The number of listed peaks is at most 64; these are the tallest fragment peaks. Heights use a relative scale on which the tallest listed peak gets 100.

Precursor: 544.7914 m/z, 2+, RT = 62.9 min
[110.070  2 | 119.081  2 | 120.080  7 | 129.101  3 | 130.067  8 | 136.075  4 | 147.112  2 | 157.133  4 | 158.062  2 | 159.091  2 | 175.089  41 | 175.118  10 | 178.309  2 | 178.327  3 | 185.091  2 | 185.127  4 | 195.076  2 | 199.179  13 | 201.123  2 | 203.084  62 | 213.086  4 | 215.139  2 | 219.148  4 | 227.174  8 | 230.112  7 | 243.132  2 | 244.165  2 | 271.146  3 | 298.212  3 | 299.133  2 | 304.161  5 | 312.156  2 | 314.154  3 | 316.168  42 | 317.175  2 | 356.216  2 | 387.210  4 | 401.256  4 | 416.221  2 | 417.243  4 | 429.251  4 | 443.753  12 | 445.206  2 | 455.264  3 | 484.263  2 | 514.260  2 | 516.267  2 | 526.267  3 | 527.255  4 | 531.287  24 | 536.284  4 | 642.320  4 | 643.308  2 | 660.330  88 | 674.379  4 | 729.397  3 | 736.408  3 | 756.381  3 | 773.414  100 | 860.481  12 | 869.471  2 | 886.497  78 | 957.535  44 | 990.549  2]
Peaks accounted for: 175.118 [y(1)] | 304.161 [y(2)] | 417.243 [y(3)] | 531.287 [y(4)] | 660.330 [y(5)] | 773.414 [y(6)] | 387.210 [y(6)^2] | 886.497 [y(7)] | 443.753 [y(7)^2] | 957.535 [y(8)] | 203.084 [b(2)] | 316.168 [b(3)] | 429.251 [b(4)] | 514.260 [y(4)-NH3] | 642.320 [y(5)-H2O] | 643.308 [y(5)-NH3] | 756.381 [y(6)-NH3] | 869.471 [y(7)-NH3] | 175.089 [a(2)] | 401.256 [a(4)] | 157.133 [internal-AL-CO] | 185.127 [internal-AL] | 199.179 [internal-LL-CO] | 215.139 [internal-LE-CO] | 227.174 [internal-LL] | 243.132 [internal-LE] | 298.212 [internal-ALL] | 356.216 [internal-LLE]
Top hit: MALLENLER (prob. 0.99)
Formula: C46H81N13O15S
Calculated monoisotopic mass: 1087.5696 Da
Intensity explained: 83%
Bonds covered: 8 of 8
Observed mass: 1087.568 Da
Order not fixed by the main ion series: none

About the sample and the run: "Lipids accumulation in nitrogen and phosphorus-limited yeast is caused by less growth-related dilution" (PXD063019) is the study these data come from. The study's record names Yarrowia lipolytica and Rhodotorula toruloides. Sample details: strain: IFO0880; material: cells; method: label-free data-dependent acquisition, Orbitrap Fusion Lumos. Protease: trypsin. Fragmentation = HCD.